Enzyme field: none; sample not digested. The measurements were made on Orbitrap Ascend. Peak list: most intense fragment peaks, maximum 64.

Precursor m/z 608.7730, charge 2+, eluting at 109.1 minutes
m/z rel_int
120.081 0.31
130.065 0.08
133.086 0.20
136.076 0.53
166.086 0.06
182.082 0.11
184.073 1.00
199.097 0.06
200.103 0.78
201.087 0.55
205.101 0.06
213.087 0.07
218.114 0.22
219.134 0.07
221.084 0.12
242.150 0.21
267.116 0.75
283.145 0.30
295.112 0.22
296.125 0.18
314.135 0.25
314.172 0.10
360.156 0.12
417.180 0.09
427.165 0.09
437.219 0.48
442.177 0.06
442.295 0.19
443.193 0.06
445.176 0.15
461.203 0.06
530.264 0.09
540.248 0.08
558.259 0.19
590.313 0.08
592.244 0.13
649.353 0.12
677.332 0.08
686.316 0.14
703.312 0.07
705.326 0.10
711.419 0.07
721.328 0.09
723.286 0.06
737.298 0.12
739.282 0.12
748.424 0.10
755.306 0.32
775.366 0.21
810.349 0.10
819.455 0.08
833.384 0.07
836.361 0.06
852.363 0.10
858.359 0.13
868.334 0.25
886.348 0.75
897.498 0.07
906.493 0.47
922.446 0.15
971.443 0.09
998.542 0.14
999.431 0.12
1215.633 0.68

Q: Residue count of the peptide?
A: Length: 10 residues.

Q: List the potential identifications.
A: YMFPDTMLQA (prob. 99%)

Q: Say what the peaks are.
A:
120.081: immonium F
136.076: immonium Y
200.103: y(2)-H2O
201.087: y(2)-NH3
218.114: y(2)
267.116: a(2)
295.112: b(2)
296.125: int. PDT-H2O
314.135: int. PDT
314.172: y(3)-NH3
360.156: int. FPD
442.177: b(3)
445.176: int. PDTM
461.203: int. FPDT
558.259: int. PDTML
686.316: int. PDTMLQ
737.298: b(6)-H2O
755.306: b(6)
775.366: y(7)
858.359: a(7)
868.334: b(7)-H2O
886.348: b(7)
971.443: a(8)
999.431: b(8)

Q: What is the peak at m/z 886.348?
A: The peak at m/z 886.348 is the ion b(7), which here means the first 7 residues (YMFPDTM), charge 1+.